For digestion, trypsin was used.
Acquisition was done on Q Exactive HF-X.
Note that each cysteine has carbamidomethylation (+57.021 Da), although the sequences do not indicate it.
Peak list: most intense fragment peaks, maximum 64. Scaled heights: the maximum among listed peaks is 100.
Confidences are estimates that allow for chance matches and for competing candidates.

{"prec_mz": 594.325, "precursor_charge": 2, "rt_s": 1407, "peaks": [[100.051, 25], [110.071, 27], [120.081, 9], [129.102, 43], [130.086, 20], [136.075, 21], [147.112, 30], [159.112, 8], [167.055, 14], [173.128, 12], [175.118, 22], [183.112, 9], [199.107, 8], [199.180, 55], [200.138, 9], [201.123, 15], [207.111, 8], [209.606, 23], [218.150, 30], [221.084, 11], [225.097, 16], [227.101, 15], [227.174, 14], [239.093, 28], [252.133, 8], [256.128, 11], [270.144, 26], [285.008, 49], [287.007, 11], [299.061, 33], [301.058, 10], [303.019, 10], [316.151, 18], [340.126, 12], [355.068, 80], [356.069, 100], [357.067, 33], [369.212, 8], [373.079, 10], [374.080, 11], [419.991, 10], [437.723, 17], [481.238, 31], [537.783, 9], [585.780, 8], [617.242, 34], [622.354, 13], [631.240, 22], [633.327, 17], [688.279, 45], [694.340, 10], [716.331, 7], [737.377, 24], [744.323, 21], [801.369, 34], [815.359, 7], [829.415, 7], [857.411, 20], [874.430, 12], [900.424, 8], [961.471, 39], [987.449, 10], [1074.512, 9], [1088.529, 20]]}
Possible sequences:
1. IISHDAGYIAK, 99%
Modifications: none | Bond coverage: 9 of 10 | Peptide ends: one end was not made by the enzyme
Interpreted peaks:
- 147.112: y1
- 218.150: y2
- 622.354: y6
- 737.377: y7
- 874.430: y8
- 437.723: y8²⁺
- 961.471: y9
- 481.238: y9²⁺
- 537.783: y10²⁺
- 227.174: b2
- 694.340: b7
- 857.411: b8
- 129.102: y1-H2O
- 130.086: y1-NH3
- 200.138: y2-H2O
- 201.123: y2-NH3
- 199.180: a2
- 829.415: a8
- 340.126: int SHD
- 110.071: imm(H)
- 136.075: imm(Y)